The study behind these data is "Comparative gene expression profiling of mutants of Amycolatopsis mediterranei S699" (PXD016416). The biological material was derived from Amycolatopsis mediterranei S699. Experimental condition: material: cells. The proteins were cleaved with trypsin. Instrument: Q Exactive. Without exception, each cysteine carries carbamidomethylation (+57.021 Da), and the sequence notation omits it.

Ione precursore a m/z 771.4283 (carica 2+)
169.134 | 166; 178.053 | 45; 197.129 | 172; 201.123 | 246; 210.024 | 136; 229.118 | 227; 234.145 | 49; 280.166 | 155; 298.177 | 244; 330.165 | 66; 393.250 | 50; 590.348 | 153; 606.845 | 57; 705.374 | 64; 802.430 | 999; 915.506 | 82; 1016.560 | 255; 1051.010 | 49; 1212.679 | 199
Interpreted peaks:
234.15  y2
590.35  y6
705.37  y7
802.43  y8
915.51  y9
1016.56  y10
1212.68  y12
606.85  y12²⁺
229.12  b2
330.17  b3
201.12  a2
169.13  internal-PV-CO
197.13  internal-PV
280.17  internal-TPV-H2O
298.18  internal-TPV
Candidates:
* DITPVTLPDGTVVSK (confidence 0.99)
Elemental formula: C68H116N16O24; Calculated mass: 1540.8348 Da; Precursor error: +4.7 ppm; Explained intensity: 92%; Precursor neutral mass: 1540.842 Da